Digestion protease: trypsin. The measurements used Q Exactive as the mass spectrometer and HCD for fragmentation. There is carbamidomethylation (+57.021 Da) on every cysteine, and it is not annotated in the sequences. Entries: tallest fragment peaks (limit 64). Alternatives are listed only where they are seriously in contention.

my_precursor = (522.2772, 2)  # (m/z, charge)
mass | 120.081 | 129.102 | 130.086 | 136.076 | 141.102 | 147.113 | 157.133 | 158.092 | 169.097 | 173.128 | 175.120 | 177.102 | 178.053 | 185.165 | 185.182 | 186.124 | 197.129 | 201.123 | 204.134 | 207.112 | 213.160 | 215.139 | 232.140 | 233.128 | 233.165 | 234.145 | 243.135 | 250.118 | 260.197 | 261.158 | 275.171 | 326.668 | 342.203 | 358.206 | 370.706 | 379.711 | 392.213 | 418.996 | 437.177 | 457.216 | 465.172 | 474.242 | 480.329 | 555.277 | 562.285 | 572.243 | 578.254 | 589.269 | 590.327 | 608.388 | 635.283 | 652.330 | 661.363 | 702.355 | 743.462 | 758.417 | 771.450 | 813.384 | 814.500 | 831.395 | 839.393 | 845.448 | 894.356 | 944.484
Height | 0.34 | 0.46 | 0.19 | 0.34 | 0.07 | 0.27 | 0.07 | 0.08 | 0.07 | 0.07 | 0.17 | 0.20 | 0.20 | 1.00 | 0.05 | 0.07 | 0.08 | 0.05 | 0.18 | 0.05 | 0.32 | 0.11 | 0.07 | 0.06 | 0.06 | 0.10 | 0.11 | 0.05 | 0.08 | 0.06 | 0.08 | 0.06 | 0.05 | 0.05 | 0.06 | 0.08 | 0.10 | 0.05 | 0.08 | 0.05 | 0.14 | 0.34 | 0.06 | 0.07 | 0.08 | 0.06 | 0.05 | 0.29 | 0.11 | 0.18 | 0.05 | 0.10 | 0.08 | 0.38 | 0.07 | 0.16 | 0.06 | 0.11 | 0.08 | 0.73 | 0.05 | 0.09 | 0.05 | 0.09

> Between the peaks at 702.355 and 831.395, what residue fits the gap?
The distance between the peaks is 129.040, which fits the residue mass of glutamate (E), 129.043.

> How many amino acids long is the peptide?
Its length is 9 residues.

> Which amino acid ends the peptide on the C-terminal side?
Arginine, written R.

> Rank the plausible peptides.
VIEIDNQGR
Estimated probability: 99%

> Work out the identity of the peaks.
158.092 [y(1)-NH3], 175.120 [y(1)], 185.165 [a(2)], 213.160 [b(2)], 215.139 [int(IE-CO)], 232.140 [y(2)], 243.135 [int(IE)], 342.203 [b(3)], 457.216 [y(4)-NH3], 474.242 [y(4)], 572.243 [y(5)-NH3], 589.269 [y(5)], 702.355 [y(6)], 813.384 [y(7)-H2O], 831.395 [y(7)], 944.484 [y(8)]

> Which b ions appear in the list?
b2 and b3.

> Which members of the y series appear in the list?
y1, y2, y4, y5, y6, y7 and y8.

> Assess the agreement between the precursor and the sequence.
The calculated m/z equals 522.2776; accordingly, the error equals -0.8 ppm.

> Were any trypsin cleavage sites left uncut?
No missed sites.